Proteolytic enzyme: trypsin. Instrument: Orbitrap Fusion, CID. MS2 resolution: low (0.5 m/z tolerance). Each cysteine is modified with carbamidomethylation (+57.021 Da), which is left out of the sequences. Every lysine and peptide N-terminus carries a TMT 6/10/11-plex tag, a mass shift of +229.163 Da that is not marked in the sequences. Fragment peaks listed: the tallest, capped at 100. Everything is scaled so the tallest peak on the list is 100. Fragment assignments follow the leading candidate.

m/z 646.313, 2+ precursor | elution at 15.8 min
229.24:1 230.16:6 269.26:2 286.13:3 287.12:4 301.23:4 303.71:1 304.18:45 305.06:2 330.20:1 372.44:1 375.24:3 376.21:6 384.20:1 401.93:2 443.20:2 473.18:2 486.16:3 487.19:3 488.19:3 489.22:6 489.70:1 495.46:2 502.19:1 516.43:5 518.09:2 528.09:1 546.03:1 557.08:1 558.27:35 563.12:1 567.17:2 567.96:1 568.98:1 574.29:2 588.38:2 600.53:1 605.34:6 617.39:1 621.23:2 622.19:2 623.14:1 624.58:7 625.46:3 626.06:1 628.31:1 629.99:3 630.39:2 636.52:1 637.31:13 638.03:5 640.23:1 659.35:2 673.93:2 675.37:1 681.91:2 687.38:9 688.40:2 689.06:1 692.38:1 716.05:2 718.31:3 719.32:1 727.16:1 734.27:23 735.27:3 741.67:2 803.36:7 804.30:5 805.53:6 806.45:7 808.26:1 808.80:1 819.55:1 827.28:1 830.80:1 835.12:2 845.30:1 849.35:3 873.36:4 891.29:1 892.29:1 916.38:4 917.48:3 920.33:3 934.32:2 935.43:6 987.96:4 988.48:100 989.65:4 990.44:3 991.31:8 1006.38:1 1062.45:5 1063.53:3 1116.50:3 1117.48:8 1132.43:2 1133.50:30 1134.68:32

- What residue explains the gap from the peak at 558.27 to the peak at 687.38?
  The difference is 129.11, which corresponds to glutamate (E), residue mass 129.04.

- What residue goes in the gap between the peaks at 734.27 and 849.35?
  Gap 115.08: aspartate (D), residue mass 115.03.

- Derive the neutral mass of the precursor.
  The value is 1290.611 Da, the product of (m/z − 1.00728) and 2.

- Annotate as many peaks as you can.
  304.18 -> y2 +ER, 605.34 -> y4 +WD, 734.27 -> y5 +E, 849.35 -> y6 +D, 920.33 -> y7 +A, 991.31 -> y8 +A, 301.23 -> b1 +A, 443.20 -> b3 +AA, 558.27 -> b4 +D, 687.38 -> b5 +E, 873.36 -> b6 +W, 988.48 -> b7 +D, 1117.48 -> b8 +E, 286.13 -> y2-H2O, 287.12 -> y2-NH3, 637.31 -> precursor-H2O^2+, 688.40 -> b5 M+1, 735.27 -> y5 M+1, 989.65 -> b7 M+1

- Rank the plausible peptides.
  AAADEWDER
Estimated probability: 99%
Close rivals: none in contention

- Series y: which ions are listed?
  y2, y4, y5, y6, y7 and y8.

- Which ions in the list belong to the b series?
  b1, b3, b4, b5, b6, b7 and b8.

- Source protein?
  Acidic protein MsyB (msyB, P25738), residues 116 to 124.

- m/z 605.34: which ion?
  The peak at m/z 605.34 belongs to y4, i.e. the last 4 residues (WDER), charge 1+.